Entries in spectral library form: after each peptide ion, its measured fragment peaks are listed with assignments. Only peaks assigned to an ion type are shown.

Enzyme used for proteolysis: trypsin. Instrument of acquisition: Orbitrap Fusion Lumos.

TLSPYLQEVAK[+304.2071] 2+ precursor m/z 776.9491
m/z 215.14 | h 0.112 | assignment b2;
m/z 233.13 | h 0.314 | assignment int. PY-CO;
m/z 258.11 | h 0.072 | assignment int. QE;
m/z 261.12 | h 0.357 | assignment int. PY;
m/z 302.17 | h 0.082 | assignment b3;
m/z 305.21 | h 0.075 | assignment intact tag;
m/z 330.14 | h 0.069 | assignment int. SPY-H2O;
m/z 348.16 | h 0.269 | assignment int. SPY;
m/z 371.19 | h 0.081 | assignment int. LQE;
m/z 374.21 | h 0.197 | assignment int. PYL;
m/z 451.32 | h 1.000 | assignment y1;
m/z 461.24 | h 0.094 | assignment int. LSPY;
m/z 502.26 | h 0.084 | assignment int. PYLQ;
m/z 522.36 | h 0.999 | assignment y2;
m/z 544.27 | h 0.091 | assignment b5-H2O;
m/z 562.28 | h 0.057 | assignment b5;
m/z 621.42 | h 0.592 | assignment y3;
m/z 626.37 | h 0.087 | assignment y8^2;
m/z 631.31 | h 0.075 | assignment int. PYLQE;
m/z 730.37 | h 0.066 | assignment int. PYLQEV;
m/z 732.45 | h 0.093 | assignment y4-H2O;
m/z 750.47 | h 0.515 | assignment y4;
m/z 785.42 | h 0.061 | assignment b7-H2O;
m/z 860.51 | h 0.079 | assignment y5-H2O;
m/z 861.50 | h 0.218 | assignment y5-NH3;
m/z 878.52 | h 0.518 | assignment y5;
m/z 991.61 | h 0.250 | assignment y6;
m/z 1251.72 | h 0.093 | assignment y8
Posterior probability: 0.99

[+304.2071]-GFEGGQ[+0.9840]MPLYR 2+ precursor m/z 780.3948
m/z 175.12 | h 0.496 | assignment y1;
m/z 305.21 | h 0.195 | assignment intact tag;
m/z 321.16 | h 0.307 | assignment y2-NH3;
m/z 338.18 | h 0.065 | assignment y2;
m/z 362.23 | h 0.234 | assignment b1;
m/z 374.21 | h 0.063 | assignment int. PLY;
m/z 481.31 | h 0.121 | assignment a2;
m/z 509.30 | h 0.179 | assignment b2;
m/z 531.29 | h 0.460 | assignment y4-NH3;
m/z 548.32 | h 0.501 | assignment y4;
m/z 610.35 | h 0.076 | assignment a3;
m/z 638.34 | h 0.288 | assignment b3;
m/z 662.33 | h 0.110 | assignment y5-NH3;
m/z 679.36 | h 0.998 | assignment y5;
m/z 695.37 | h 0.110 | assignment b4;
m/z 752.38 | h 0.230 | assignment b5;
m/z 771.39 | h 0.160 | assignment parent-H2O^2;
m/z 853.43 | h 0.149 | assignment a6;
m/z 881.43 | h 1.000 | assignment b6;
m/z 922.44 | h 0.841 | assignment y8;
m/z 984.47 | h 0.100 | assignment a7;
m/z 1012.47 | h 0.761 | assignment b7;
m/z 1051.49 | h 0.193 | assignment y9;
m/z 1109.52 | h 0.066 | assignment b8;
m/z 1194.61 | h 0.089 | assignment a9;
m/z 1198.56 | h 0.228 | assignment y10;
m/z 1222.60 | h 0.176 | assignment b9
Posterior probability: 0.99

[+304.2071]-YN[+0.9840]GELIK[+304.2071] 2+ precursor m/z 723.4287
m/z 305.21 | h 0.328 | assignment intact tag;
m/z 440.28 | h 0.142 | assignment a1;
m/z 451.32 | h 1.000 | assignment y1;
m/z 468.28 | h 0.457 | assignment b1;
m/z 564.41 | h 0.249 | assignment y2;
m/z 583.31 | h 0.917 | assignment b2;
m/z 640.32 | h 0.089 | assignment b3;
m/z 677.49 | h 0.290 | assignment y3;
m/z 714.43 | h 0.124 | assignment parent-H2O^2;
m/z 741.37 | h 0.079 | assignment a4;
m/z 769.37 | h 0.693 | assignment b4;
m/z 863.55 | h 0.653 | assignment y5;
m/z 882.45 | h 0.847 | assignment b5;
m/z 967.54 | h 0.078 | assignment a6;
m/z 978.58 | h 0.225 | assignment y6;
m/z 995.54 | h 0.548 | assignment b6
Posterior probability: 0.99

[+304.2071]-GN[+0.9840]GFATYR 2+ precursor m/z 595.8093
m/z 237.12 | h 0.037 | assignment int. TY-CO;
m/z 265.12 | h 0.021 | assignment int. TY;
m/z 276.14 | h 0.014 | assignment int. GFA;
m/z 305.21 | h 0.014 | assignment intact tag;
m/z 321.16 | h 0.096 | assignment y2-NH3;
m/z 338.18 | h 0.033 | assignment y2;
m/z 362.23 | h 0.021 | assignment b1;
m/z 377.18 | h 0.018 | assignment int. GFAT;
m/z 422.20 | h 0.054 | assignment y3-NH3;
m/z 439.23 | h 0.026 | assignment y3;
m/z 477.26 | h 0.203 | assignment b2;
m/z 493.24 | h 0.026 | assignment y4-NH3;
m/z 510.27 | h 0.017 | assignment y4;
m/z 534.28 | h 0.076 | assignment b3;
m/z 586.80 | h 0.049 | assignment parent-H2O^2;
m/z 653.36 | h 0.047 | assignment a4;
m/z 681.35 | h 0.136 | assignment b4;
m/z 696.34 | h 0.036 | assignment y6-H2O;
m/z 697.33 | h 0.023 | assignment y6-NH3;
m/z 714.36 | h 1.000 | assignment y6;
m/z 724.39 | h 0.031 | assignment a5;
m/z 752.39 | h 0.116 | assignment b5;
m/z 811.37 | h 0.066 | assignment y7-H2O;
m/z 812.36 | h 0.033 | assignment y7-NH3;
m/z 825.44 | h 0.017 | assignment a6;
m/z 829.38 | h 0.124 | assignment y7;
m/z 835.42 | h 0.069 | assignment b6-H2O;
m/z 853.44 | h 0.079 | assignment b6
Posterior probability: 0.99

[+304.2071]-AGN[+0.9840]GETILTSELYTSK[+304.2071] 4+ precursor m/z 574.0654
m/z 136.08 | h 0.421 | assignment Y immonium;
m/z 187.14 | h 0.196 | assignment int. TI-CO;
m/z 215.14 | h 0.104 | assignment int. TI;
m/z 217.08 | h 0.221 | assignment int. SE;
m/z 269.68 | h 0.099 | assignment y2^2;
m/z 300.12 | h 0.138 | assignment int. TSE-H2O;
m/z 305.21 | h 0.157 | assignment intact tag;
m/z 318.13 | h 0.202 | assignment int. TSE;
m/z 376.25 | h 0.388 | assignment b1;
m/z 431.21 | h 0.127 | assignment int. LTSE;
m/z 433.27 | h 0.189 | assignment b2;
m/z 451.32 | h 0.735 | assignment y1;
m/z 538.35 | h 1.000 | assignment y2;
m/z 548.30 | h 0.340 | assignment b3;
m/z 605.32 | h 0.230 | assignment b4;
m/z 639.40 | h 0.528 | assignment y3;
m/z 706.37 | h 0.183 | assignment a5;
m/z 734.36 | h 0.682 | assignment b5;
m/z 784.46 | h 0.121 | assignment y4-H2O;
m/z 802.46 | h 0.290 | assignment y4;
m/z 817.40 | h 0.524 | assignment b6-H2O;
m/z 835.41 | h 0.726 | assignment b6;
m/z 948.50 | h 0.374 | assignment b7
Posterior probability: 0.99